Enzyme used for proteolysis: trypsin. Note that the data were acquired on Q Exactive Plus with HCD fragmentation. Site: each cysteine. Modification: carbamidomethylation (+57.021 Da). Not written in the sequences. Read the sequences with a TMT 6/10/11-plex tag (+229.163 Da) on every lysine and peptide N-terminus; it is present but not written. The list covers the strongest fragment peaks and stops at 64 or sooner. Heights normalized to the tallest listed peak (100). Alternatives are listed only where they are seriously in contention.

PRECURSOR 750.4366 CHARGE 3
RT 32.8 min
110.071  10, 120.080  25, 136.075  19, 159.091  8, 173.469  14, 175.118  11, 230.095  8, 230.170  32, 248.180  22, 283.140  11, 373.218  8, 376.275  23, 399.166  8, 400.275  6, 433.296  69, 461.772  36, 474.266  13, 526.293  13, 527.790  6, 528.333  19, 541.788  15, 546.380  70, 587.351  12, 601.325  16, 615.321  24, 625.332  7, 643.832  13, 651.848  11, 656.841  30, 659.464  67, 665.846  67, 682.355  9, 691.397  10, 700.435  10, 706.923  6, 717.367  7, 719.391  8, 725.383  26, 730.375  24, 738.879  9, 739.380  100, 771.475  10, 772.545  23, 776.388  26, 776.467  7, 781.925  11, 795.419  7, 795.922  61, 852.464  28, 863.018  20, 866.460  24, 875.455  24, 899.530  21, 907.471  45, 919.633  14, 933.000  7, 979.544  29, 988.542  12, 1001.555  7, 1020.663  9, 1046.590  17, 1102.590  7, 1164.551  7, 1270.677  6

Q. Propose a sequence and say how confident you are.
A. KYGDCFTFILLGK
Match confidence: secure
Other contenders: none

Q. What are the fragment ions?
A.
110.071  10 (?), 120.080  25 (imm. F), 136.075  19 (imm. Y), 159.091  8 (?), 173.469  14 (?), 175.118  11 (?), 230.095  8 (?), 230.170  32 (cleaved tag), 248.180  22 (?), 283.140  11 (?), 373.218  8 (?), 376.275  23 (y1), 399.166  8 (?), 400.275  6 (?), 433.296  69 (y2), 461.772  36 (b4(2+)), 474.266  13 (?), 526.293  13 (?), 527.790  6 (?), 528.333  19 (?), 541.788  15 (b5(2+)), 546.380  70 (y3), 587.351  12 (?), 601.325  16 (?), 615.321  24 (b6(2+)), 625.332  7 (?), 643.832  13 (?), 651.848  11 (?), 656.841  30 (b7-18(2+)), 659.464  67 (y4), 665.846  67 (b7(2+)), 682.355  9 (?), 691.397  10 (?), 700.435  10 (?), 706.923  6 (?), 717.367  7 (?), 719.391  8 (?), 725.383  26 (?), 730.375  24 (b8-18(2+)), 738.879  9 (?), 739.380  100 (b8(2+)), 771.475  10 (?), 772.545  23 (y5), 776.388  26 (?), 776.467  7 (?), 781.925  11 (?), 795.419  7 (?), 795.922  61 (b9(2+)), 852.464  28 (b10(2+)), 863.018  20 (?), 866.460  24 (?), 875.455  24 (?), 899.530  21 (?), 907.471  45 (?), 919.633  14 (?), 933.000  7 (?), 979.544  29 (?), 988.542  12 (?), 1001.555  7 (?), 1020.663  9 (y7), 1046.590  17 (?), 1102.590  7 (?), 1164.551  7 (?), 1270.677  6 (?)

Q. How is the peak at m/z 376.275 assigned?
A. The peak at m/z 376.275 belongs to y1, i.e. the last residue (K), charge 1+.

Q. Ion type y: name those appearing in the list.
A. y1, y2, y3, y4, y5 and y7.